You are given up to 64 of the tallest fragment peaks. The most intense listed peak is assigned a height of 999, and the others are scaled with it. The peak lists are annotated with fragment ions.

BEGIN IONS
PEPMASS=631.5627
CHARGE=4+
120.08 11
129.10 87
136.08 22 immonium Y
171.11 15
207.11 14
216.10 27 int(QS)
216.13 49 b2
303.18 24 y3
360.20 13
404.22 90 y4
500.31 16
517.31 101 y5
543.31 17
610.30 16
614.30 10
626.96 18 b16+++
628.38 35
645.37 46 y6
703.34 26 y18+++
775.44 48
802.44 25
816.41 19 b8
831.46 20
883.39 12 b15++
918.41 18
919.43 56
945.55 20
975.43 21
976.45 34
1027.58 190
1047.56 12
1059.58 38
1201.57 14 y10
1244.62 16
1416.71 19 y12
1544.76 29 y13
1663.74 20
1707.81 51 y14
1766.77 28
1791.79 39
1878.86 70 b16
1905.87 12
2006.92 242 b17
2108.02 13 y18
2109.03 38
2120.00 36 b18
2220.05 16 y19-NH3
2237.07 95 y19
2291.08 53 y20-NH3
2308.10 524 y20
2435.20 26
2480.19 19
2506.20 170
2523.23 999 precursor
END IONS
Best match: SKAEAESLYQSKYEELQITAGR and a sodium ion in place of a proton (+21.982 Da), position not fixed by the fragments 90%
Measured neutral mass: 2522.222 Da

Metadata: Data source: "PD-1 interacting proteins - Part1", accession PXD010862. Derived from Mus musculus. The sample: material: CD4+ effector T cells; extract: Strep-Tactin affinity purification of PD-1 complexes. Proteins were cut into peptides with trypsin. The mass spectrometer was Orbitrap Fusion Lumos. Processing: isotope clusters collapsed and converted to charge 1; other peaks left as measured.